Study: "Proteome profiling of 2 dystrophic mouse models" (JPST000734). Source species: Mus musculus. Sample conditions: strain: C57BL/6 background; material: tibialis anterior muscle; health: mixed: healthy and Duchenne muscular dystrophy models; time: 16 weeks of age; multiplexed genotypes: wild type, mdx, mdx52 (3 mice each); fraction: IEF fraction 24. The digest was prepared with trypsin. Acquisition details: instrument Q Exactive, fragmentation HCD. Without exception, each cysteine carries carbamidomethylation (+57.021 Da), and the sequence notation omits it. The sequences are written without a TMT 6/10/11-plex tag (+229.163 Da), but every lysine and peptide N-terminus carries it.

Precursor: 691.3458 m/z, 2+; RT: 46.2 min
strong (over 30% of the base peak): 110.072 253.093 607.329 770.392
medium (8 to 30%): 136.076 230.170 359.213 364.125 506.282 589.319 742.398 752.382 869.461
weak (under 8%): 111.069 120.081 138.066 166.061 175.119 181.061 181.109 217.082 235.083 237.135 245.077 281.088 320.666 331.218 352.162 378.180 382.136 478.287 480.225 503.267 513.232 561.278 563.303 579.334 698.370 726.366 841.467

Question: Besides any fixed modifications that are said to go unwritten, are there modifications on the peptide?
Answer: Modifications to report: none.

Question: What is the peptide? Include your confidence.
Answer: EFTYVHDEL 99%

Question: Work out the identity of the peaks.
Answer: imm H = 110.072, imm F = 120.081, imm Y = 136.076, internal-DE-CO = 217.082, intact tag = 230.170, internal-VH = 237.135, internal-DE = 245.077, internal-HD = 253.093, a1 = 331.218, internal-VHD = 352.162, b1 = 359.213, internal-HDE-H2O = 364.125, internal-HDE = 382.136, a2 = 478.287, b2 = 506.282, y4 = 513.232, b7++ = 561.278, a3 = 579.334, b3-H2O = 589.319, b3 = 607.329, a4 = 742.398, b4-H2O = 752.382, b4 = 770.392, a5 = 841.467, b5 = 869.461